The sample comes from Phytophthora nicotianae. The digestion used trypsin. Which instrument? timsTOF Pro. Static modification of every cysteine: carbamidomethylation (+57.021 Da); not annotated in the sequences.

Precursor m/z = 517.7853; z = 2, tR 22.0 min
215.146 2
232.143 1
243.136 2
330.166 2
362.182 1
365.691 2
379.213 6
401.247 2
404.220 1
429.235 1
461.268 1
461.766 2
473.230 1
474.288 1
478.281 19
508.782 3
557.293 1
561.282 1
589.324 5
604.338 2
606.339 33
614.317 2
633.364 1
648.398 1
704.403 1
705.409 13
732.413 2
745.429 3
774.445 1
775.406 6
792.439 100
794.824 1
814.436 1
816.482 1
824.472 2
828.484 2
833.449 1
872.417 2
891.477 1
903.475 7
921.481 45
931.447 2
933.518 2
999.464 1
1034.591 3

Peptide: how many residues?
The peptide is 9 residues long.

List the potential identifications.
IESVQVFGR 99%

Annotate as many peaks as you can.
232.14  y(2)
243.14  b(2)
330.17  b(3)
362.18  y(3)-NH3
379.21  y(3)
429.24  b(4)
478.28  y(4)
508.78  p-H2O++
557.29  b(5)
589.32  y(5)-NH3
606.34  y(5)
705.41  y(6)
774.45  y(7)-H2O
775.41  y(7)-NH3
792.44  y(7)
903.48  y(8)-H2O
921.48  y(8)

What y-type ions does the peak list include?
y2, y3, y4, y5, y6, y7 and y8.

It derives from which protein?
40S ribosomal protein S16 (L917_10242, W2L176), residues 24 to 32; the same sequence is also encoded elsewhere (other genes: 2).

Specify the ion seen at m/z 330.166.
For m/z 330.166, the assignment is b(3): the first 3 residues (IES), charge 1+.

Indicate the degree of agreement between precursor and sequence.
Calculation gives m/z 517.7851, hence an error of +0.4 ppm.